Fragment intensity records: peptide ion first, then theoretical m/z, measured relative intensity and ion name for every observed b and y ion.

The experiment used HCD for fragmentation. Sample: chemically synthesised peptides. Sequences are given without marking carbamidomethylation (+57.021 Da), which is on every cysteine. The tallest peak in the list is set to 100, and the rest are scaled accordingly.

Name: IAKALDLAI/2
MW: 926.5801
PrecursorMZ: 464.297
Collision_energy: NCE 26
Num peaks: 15
132.1019 100 y1
185.1284 17 b2
203.1390 45 y2
306.6894 3 b6++
313.2234 4 b3
363.2314 16 b7++
384.2605 9 b4
398.7500 12 b8++
431.2500 1 y4
497.3446 14 b5
612.3715 71 b6
725.4556 78 b7
743.4662 20 y7
796.4927 83 b8
814.5033 19 y8

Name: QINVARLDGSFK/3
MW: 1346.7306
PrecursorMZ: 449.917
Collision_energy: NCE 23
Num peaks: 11
147.1128 4 y1
242.1499 4 b2
294.1812 1 y2
411.7271 12 y7++
438.2347 22 y4
447.2456 100 y8++
496.7798 26 y9++
553.2617 5 y5
553.8013 87 y10++
601.3198 3 b11++
610.3433 10 y11++

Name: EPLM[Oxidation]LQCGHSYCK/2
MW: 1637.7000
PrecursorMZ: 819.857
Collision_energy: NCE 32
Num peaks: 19
147.1128 23 y1
227.1026 6 b2
307.1435 80 y2
340.1867 6 b3
470.2068 43 y3
487.2221 5 b4
557.2388 56 y4
576.7499 9 y9++
600.3062 7 b5
650.2676 20 y10++
694.2977 19 y5
706.8096 15 y11++
751.3192 48 y6
755.3360 27 y12++
911.3499 91 y7
1039.4084 58 y8
1152.4924 100 y9
1299.5278 19 y10
1412.6119 17 y11

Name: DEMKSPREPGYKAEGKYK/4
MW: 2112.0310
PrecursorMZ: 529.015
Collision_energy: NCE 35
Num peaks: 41
147.1128 40 y1
245.0768 100 b2
248.1499 3 y4++
310.1761 25 y2
312.6712 2 y5++
348.1898 24 y6++
376.1173 5 b3
380.8731 2 y10+++
412.2372 10 y7++
422.7027 4 b7++
438.2711 3 y3
473.5626 1 b12+++
487.2240 9 b8++
493.7689 7 y8++
495.2926 33 y4
497.2416 13 b13+++
504.2122 1 b4
508.2719 11 y13+++
522.2797 8 y9++
537.2826 41 y14+++
540.2559 4 b14+++
564.2611 17 b10++
570.8060 24 y10++
579.9810 44 y15+++
591.2443 4 b5
601.9613 16 b16+++
623.6611 57 y16+++
624.3351 67 y5
635.3273 2 y11++
645.7928 19 b11++
656.3157 14 b17+++
666.6753 2 y17+++
695.3723 40 y6
709.8403 10 b12++
745.3588 2 b13++
761.9042 9 y13++
805.4203 25 y14++
809.8801 2 b14++
823.4672 4 y7
869.4678 6 y15++
1127.5150 2 b10

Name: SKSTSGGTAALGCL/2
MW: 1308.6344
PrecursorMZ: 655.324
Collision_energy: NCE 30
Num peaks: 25
132.1019 15 y1
216.1343 15 b2
292.1326 100 y2
303.1481 5 b7++
349.1540 53 y3
389.1905 3 b9++
404.2140 7 b4
424.7090 14 b10++
481.2511 12 b11++
509.7618 6 b12++
533.2752 14 y5
548.2675 4 b6
604.3123 6 y6
605.2889 6 b7
705.3600 1 y7
706.3366 10 b8
762.3815 2 y8
777.3737 19 b9
819.4029 4 y9
848.4108 64 b10
906.4349 3 y10
961.4949 67 b11
1018.5164 44 b12
1094.5146 2 y12
1178.5470 10 b13

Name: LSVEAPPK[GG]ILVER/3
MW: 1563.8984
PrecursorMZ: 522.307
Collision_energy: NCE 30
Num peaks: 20
175.1190 4 y1
201.1234 13 b2
304.1616 3 y2
403.2299 10 y3
429.2344 2 b4
484.7980 9 y7++
500.2715 2 b5
516.3140 17 y4
533.3244 100 y8++
568.8430 15 y9++
597.3243 1 b6
629.3981 16 y5
633.3643 2 y10++
682.8984 2 y11++
726.4145 3 y12++
871.5359 2 y6
968.5887 9 y7
1065.6415 14 y8
1136.6786 3 y9
1265.7212 1 y10